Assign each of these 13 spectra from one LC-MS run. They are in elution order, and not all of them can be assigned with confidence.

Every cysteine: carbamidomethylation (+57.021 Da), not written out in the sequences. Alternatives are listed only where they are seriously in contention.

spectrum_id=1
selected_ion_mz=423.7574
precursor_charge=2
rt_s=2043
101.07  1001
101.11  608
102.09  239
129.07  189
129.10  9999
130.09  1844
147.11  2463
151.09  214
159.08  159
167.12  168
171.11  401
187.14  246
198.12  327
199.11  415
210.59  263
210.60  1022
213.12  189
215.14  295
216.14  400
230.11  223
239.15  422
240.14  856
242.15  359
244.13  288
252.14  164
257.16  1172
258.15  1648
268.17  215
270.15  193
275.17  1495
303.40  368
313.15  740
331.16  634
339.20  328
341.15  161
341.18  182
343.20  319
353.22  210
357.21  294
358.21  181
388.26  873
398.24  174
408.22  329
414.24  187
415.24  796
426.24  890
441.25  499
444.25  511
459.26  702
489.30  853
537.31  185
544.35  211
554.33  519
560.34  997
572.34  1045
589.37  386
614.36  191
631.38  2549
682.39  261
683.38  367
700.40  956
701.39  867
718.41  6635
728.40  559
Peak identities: no ion series assigned
Best hit: no reliable match

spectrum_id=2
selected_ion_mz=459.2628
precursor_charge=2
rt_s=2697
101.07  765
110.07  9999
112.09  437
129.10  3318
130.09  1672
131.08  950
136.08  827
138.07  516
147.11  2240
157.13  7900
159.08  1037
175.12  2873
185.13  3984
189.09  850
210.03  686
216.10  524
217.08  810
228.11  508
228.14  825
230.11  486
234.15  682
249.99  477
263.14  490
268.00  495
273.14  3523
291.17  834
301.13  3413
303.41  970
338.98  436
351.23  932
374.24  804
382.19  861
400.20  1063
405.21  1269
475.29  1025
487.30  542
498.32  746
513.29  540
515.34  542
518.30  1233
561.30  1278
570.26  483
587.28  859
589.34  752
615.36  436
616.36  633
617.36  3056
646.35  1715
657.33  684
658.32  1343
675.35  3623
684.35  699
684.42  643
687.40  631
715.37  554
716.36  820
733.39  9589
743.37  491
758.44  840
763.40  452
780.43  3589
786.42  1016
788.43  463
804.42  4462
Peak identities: [(129.10, "y1-H2O+"), (130.09, "y1-NH3+"), (147.11, "y1+"), (157.13, "a2+"), (185.13, "b2+"), (374.24, "y3+"), (658.32, "b6+"), (715.37, "y6-H2O+"), (716.36, "y6-NH3+"), (733.39, "y6+"), (786.42, "y7-H2O+"), (804.42, "y7+")]
Best hit: LAEVMNLK
Assignment confidence: moderate
Apparently also in the isolation window: HYVLNGSK/2 at m/z 459.25, with y2+ 234.15, y3+ 291.17, b2+ 301.13, b3+ 400.20, y4+ 405.21, b4+ 513.29, y5+ 518.30, y6+ 617.36, b6+ 684.35, y7+ 780.43

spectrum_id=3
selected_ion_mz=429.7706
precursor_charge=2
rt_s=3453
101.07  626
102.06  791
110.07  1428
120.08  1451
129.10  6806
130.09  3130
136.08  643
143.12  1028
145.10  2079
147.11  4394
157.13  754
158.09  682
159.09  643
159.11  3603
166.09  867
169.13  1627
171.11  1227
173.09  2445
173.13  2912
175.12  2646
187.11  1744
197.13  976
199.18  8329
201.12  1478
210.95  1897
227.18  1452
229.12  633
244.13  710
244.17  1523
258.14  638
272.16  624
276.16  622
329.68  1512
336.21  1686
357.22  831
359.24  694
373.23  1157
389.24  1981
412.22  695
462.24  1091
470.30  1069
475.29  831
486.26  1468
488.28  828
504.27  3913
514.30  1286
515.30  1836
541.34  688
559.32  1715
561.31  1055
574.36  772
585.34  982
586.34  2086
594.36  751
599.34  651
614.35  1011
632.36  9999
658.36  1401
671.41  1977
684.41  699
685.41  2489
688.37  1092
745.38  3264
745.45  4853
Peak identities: [(102.06, "immonium E"), (129.10, "y1-H2O+"), (130.09, "y1-NH3+"), (147.11, "y1+"), (199.18, "a2+"), (227.18, "b2+"), (258.14, "y2-H2O+"), (276.16, "y2+"), (357.22, "internal LKD"), (373.23, "y6++"), (389.24, "y3+"), (470.30, "b4+"), (486.26, "y4-H2O+"), (504.27, "y4+"), (614.35, "y5-H2O+"), (632.36, "y5+"), (745.45, "y6+")]
Best hit: LLKDLEK
Assignment confidence: high
Elemental formula: C39H71N9O12
Apparently also in the isolation window: LGEAEIAR/2 at m/z 429.74, with b2+ 171.11, y1+ 175.12, y3+ 359.24, y4+ 488.28, y5+ 559.32, y6+ 688.37, y7+ 745.38

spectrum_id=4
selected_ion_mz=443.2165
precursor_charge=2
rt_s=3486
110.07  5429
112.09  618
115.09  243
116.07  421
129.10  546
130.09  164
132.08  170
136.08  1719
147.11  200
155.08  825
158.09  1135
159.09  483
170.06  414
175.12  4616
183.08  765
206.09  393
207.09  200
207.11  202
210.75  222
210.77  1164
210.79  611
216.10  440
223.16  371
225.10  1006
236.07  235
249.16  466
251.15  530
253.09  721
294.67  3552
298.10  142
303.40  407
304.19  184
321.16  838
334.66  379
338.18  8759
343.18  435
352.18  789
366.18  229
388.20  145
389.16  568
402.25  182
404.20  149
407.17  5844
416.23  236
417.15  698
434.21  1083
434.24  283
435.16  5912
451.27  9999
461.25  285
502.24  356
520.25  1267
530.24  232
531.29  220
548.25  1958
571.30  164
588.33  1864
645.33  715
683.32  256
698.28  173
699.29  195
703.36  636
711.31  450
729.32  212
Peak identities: no ion series assigned
Best hit: not identified

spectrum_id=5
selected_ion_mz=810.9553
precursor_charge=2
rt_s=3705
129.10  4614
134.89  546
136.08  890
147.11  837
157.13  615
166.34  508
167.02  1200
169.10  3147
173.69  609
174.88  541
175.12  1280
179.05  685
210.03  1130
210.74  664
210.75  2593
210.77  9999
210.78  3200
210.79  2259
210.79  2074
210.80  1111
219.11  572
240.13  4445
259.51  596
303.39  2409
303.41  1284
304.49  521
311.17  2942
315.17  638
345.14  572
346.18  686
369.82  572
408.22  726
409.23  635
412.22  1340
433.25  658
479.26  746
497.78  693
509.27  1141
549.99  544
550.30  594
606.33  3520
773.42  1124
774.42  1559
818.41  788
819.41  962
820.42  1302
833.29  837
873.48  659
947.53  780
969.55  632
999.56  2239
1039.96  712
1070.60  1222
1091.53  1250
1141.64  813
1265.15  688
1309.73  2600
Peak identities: no ion series assigned
Best hit: unknown

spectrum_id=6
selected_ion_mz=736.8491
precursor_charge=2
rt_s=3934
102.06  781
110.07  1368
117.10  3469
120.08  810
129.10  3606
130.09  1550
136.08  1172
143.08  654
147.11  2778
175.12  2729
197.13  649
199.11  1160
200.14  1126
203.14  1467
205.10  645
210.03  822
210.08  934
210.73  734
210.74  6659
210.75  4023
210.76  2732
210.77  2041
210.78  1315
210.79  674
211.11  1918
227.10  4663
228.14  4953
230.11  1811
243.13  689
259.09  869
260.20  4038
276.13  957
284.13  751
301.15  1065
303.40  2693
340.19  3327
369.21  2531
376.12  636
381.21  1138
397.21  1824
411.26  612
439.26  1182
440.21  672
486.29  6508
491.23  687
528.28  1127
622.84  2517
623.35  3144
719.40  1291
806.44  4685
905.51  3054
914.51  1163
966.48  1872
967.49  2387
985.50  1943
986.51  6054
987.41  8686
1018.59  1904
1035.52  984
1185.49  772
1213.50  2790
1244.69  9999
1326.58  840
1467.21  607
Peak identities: [(102.06, "a1+"), (129.10, "y1-H2O+"), (130.09, "y1-NH3+"), (147.11, "y1+"), (259.09, "b2+"), (260.20, "y2+"), (340.19, "internal PEL"), (486.29, "y4+"), (986.51, "y8+"), (987.41, "b8+"), (1213.50, "b10+"), (1326.58, "b11+")]
Best hit: [Acetyl]-SEEVDRNDPELK
Assignment confidence: low

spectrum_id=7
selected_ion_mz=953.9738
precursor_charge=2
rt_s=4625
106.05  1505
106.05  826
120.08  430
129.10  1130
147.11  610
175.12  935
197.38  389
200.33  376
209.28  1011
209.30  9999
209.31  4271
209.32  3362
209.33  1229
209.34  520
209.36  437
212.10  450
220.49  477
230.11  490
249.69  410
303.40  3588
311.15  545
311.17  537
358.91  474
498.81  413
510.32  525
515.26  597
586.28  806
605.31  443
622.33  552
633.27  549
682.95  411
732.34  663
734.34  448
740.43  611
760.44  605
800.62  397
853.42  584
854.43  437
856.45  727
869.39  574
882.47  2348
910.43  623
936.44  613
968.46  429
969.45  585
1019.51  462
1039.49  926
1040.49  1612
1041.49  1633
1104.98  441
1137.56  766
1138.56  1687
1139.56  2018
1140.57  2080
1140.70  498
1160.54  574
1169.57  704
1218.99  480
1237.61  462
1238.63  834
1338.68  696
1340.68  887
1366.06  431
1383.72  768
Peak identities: no ion series assigned
Best hit: no peptide assigned

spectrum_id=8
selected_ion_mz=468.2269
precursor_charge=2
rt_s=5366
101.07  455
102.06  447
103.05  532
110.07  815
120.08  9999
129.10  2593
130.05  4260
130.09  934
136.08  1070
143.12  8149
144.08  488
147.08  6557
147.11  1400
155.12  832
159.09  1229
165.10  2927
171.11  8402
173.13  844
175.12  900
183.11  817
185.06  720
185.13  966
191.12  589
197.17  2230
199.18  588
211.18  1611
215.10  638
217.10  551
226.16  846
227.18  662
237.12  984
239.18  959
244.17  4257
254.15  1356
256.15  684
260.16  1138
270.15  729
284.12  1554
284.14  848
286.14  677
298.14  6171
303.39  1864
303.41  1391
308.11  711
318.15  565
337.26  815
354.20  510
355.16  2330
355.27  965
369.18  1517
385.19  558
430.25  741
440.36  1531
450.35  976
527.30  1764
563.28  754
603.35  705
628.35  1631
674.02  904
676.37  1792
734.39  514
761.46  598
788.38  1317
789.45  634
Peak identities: [(120.08, "immonium F"), (129.10, "y1-H2O+"), (130.09, "y1-NH3+"), (147.11, "y1+"), (159.09, "immonium W"), (226.16, "y2-H2O+"), (244.17, "y2+"), (308.11, "b2+"), (385.19, "internal TPW"), (430.25, "y3+"), (527.30, "y4+"), (628.35, "y5+"), (788.38, "y6+")]
Best hit: FCTPWPK
Assignment confidence: very high
Elemental formula: C45H62N10O10S

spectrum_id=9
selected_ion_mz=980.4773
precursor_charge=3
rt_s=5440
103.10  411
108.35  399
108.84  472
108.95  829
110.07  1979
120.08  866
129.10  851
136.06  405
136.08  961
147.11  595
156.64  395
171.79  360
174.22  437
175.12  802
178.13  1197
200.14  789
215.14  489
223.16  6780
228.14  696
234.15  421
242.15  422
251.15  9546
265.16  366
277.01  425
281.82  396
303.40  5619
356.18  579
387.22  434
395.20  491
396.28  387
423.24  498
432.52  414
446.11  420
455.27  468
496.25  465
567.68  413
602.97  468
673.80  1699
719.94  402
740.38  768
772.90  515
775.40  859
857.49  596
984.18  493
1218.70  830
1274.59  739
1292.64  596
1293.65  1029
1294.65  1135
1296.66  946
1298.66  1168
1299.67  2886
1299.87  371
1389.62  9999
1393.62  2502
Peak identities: no ion series assigned
Best hit: no peptide assigned

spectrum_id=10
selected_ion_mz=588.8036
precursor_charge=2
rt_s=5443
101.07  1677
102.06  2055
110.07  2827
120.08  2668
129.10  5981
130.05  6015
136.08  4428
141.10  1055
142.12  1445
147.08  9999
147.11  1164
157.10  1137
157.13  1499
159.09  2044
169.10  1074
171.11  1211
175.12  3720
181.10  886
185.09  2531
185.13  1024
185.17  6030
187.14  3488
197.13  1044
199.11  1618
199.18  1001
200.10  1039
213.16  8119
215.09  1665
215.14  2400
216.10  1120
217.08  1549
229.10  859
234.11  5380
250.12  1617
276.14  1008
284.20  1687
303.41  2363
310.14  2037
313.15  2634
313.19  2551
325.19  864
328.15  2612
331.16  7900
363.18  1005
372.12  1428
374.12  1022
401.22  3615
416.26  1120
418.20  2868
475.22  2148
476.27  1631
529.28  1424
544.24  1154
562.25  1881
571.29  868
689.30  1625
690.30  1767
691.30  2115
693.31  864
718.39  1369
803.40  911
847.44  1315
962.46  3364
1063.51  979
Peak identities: [(102.06, "immonium E"), (175.12, "y1+"), (187.14, "a2+"), (197.13, "b2-H2O+"), (215.14, "b2+"), (363.18, "y3+"), (476.27, "y4+"), (718.39, "y6+"), (847.44, "y7+"), (962.46, "y8+"), (1063.51, "y9+")]
Best hit: LTDEEIIMGR
Assignment confidence: high
Elemental formula: C49H85N13O18S

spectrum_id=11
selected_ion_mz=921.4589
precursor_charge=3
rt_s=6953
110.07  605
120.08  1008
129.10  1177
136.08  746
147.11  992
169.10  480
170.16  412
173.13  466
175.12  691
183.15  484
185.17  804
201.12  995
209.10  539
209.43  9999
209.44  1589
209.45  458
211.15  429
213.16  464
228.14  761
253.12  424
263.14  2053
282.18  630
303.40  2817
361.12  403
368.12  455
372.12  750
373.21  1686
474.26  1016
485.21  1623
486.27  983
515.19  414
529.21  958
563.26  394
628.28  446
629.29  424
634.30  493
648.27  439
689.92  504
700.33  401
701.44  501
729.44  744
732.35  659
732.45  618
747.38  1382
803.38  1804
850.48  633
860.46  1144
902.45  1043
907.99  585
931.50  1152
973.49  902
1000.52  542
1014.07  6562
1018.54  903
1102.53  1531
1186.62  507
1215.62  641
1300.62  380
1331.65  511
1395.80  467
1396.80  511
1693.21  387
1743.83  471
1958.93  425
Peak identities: no ion series assigned
Best hit: not identified

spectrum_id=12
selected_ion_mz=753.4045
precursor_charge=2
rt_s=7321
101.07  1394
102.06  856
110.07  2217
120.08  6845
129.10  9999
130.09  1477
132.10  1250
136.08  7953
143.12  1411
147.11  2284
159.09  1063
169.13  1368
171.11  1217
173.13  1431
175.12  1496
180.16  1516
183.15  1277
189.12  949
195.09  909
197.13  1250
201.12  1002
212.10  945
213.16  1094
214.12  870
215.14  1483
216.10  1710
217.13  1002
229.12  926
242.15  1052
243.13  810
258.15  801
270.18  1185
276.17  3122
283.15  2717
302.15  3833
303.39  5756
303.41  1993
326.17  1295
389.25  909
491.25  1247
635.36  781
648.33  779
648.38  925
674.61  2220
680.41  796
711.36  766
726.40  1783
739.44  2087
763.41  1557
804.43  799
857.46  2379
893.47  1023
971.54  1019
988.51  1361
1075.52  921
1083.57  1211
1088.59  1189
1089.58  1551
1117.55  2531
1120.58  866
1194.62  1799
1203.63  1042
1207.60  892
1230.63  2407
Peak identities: [(102.06, "immonium E"), (120.08, "immonium F"), (129.10, "y1-H2O+"), (130.09, "y1-NH3+"), (147.11, "y1+"), (258.15, "y2-H2O+"), (276.17, "b2+"), (389.25, "b3+"), (857.46, "y7+"), (988.51, "y8+"), (1117.55, "b9+"), (1230.63, "b10+")]
Best hit: FKIEMPEELLEK
Assignment confidence: high
Elemental formula: C69H112N14O21S

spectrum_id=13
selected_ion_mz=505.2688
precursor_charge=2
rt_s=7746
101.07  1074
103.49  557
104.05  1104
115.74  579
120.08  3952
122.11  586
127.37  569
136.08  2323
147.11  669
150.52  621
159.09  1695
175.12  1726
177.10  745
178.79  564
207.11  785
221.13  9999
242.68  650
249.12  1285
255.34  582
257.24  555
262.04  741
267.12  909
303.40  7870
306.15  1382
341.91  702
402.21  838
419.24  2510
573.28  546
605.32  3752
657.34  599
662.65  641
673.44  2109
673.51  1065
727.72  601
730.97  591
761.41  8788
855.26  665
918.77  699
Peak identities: [(120.08, "immonium F"), (159.09, "immonium W"), (175.12, "y1+"), (221.13, "a2+"), (249.12, "b2+"), (306.15, "b3+"), (402.21, "y3-NH3+"), (419.24, "y3+"), (573.28, "b5-H2O+"), (605.32, "y4+"), (761.41, "y6+")]
Best hit: TFGVWPFR
Assignment confidence: moderate

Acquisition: Source species: Drosophila melanogaster. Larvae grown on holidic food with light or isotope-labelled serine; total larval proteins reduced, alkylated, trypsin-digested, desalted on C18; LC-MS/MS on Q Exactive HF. Proteins were cut into peptides with trypsin. Tandem mass spectra were obtained by HCD.